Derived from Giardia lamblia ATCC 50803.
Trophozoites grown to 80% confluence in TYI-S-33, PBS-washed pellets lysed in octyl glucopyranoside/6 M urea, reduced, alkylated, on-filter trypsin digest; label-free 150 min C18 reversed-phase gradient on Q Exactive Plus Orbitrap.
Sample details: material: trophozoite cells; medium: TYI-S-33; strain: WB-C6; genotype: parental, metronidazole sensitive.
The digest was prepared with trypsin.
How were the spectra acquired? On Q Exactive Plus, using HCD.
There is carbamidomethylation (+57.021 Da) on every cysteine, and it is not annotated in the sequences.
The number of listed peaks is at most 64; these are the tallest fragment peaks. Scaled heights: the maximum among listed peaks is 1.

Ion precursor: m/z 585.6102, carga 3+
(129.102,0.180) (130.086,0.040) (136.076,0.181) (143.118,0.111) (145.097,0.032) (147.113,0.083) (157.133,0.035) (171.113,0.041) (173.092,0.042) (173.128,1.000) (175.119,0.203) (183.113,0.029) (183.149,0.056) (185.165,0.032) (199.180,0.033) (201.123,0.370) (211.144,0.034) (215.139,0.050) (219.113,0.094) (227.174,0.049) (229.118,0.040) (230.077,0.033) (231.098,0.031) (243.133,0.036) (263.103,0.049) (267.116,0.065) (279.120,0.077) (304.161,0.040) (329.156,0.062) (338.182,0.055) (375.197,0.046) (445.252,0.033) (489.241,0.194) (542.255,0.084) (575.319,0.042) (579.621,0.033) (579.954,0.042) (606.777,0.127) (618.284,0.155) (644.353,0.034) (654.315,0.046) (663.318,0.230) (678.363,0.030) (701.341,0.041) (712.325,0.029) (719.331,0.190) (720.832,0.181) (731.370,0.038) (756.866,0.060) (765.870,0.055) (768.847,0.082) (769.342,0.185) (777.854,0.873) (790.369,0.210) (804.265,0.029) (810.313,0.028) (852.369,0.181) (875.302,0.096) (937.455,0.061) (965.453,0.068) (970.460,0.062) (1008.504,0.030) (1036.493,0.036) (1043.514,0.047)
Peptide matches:
1. SLNDLETGIATENAER + a sodium ion in place of a proton (+21.982 Da) (site open) | 0.45
2. SLNDLETGLATENAER plus a sodium ion in place of a proton (+21.982 Da), site not determined | 0.45
The sequence fits with Ile and with Leu.
Observed mass: 1753.809 Da
Fragment assignments (first sequence):
internal-GI-CO 143.118
internal-AT-CO 145.097
internal-GI 171.113
internal-AT 173.092
a2 173.128
y1 175.119
b2-H2O 183.113
b2 201.123
internal-DL 229.118
internal-ND 230.077
internal-TE 231.098
y2 304.161
y3 375.197
y4 489.241
y11(2+) 606.777
y5 618.284
y12-H2O(2+) 654.315
y12(2+) 663.318
y13-NH3(2+) 712.325
y6 719.331
y13(2+) 720.832
y14-H2O(2+) 768.847
y14-NH3(2+) 769.342
y14(2+) 777.854
y7 790.369
b8 852.369
a9 937.455
b9 965.453
b10 1036.493
y10-H2O 1043.514